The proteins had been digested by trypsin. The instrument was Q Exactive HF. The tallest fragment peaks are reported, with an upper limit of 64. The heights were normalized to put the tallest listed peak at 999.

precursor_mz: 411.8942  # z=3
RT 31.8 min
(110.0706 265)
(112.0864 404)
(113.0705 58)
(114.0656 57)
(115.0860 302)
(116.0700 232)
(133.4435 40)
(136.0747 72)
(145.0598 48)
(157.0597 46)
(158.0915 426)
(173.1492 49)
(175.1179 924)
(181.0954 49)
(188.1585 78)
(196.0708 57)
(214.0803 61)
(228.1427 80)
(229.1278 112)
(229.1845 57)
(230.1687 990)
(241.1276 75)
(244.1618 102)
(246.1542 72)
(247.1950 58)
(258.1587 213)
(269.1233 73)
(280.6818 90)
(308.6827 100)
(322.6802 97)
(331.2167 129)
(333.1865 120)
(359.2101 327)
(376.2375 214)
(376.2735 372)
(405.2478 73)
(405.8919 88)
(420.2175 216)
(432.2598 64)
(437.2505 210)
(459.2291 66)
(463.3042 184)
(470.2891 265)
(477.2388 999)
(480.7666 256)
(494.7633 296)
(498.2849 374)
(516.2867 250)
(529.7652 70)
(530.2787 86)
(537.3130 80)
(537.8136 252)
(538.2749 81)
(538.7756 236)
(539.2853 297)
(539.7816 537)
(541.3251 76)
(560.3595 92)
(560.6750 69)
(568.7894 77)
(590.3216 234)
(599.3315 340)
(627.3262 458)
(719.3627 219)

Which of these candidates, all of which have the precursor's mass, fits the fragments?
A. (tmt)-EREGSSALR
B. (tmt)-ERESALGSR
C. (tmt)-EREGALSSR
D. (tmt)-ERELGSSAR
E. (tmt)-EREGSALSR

Best fit: D

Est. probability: 99%
Annotation: 112.0864 = immonium R-NH3, 145.0598 = internal GS, 158.0915 = y1-NH3, 175.1179 = y1, 228.1427 = y2-H2O, 229.1278 = y2-NH3, 230.1687 = whole tag, 246.1542 = y2, 258.1587 = b2++, 322.6802 = b3++, 331.2167 = a1, 333.1865 = y3, 359.2101 = b1, 405.8919 = p-H2O+++, 420.2175 = y4, 459.2291 = y5-H2O, 477.2388 = y5, 494.7633 = b7++, 498.2849 = b2-NH3, 530.2787 = b8++, 590.3216 = y6, 627.3262 = b3-NH3, 719.3627 = y7